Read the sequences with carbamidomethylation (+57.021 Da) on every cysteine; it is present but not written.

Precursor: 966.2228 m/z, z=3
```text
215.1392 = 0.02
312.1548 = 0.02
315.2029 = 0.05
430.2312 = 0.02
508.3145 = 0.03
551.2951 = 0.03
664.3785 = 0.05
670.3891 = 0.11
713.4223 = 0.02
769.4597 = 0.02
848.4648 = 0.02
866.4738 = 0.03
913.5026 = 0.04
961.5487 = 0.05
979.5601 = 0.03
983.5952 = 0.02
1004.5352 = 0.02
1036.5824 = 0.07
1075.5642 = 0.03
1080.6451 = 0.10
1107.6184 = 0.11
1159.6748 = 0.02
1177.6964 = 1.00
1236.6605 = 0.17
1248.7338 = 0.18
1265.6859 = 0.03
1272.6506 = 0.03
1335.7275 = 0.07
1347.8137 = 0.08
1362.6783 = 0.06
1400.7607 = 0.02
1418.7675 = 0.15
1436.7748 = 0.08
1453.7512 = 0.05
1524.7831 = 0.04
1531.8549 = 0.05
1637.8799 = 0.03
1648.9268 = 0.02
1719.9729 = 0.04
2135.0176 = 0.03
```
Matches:
1. SNVHLLTTLGAEVTLVAPPTLVPIGVER, probability 99%
Mods: none; Monoisotopic mass: 2895.6433 Da; Mass error: +1.1 ppm; Bond coverage: 16 of 27; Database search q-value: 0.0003; Protein's organism: Streptomyces rimosus; Neutral mass: 2895.647 Da
Identified fragments: 215.14 = internal LT, 508.31 = internal PPTLV, 551.30 = b5, 664.38 = b6, 670.39 = y6, 769.46 = y7, 848.46 = b8-H2O, 866.47 = b8, 961.55 = b9-H2O, 979.56 = b9, 983.60 = y9, 1036.58 = b10, 1080.65 = y10, 1107.62 = b11, 1177.70 = y11, 1236.66 = b12, 1248.73 = y12, 1335.73 = b13, 1347.81 = y13, 1418.77 = b14-H2O, 1436.77 = b14, 1531.85 = b15-H2O, 1648.93 = b16, 1719.97 = b17

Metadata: Sample source (organism): Streptomyces rimosus subsp. rimosus. Experimental condition: material: cells. enzyme=trypsin. Which instrument? Q Exactive HF. The software merged each recognised isotope cluster into one peak at charge 1.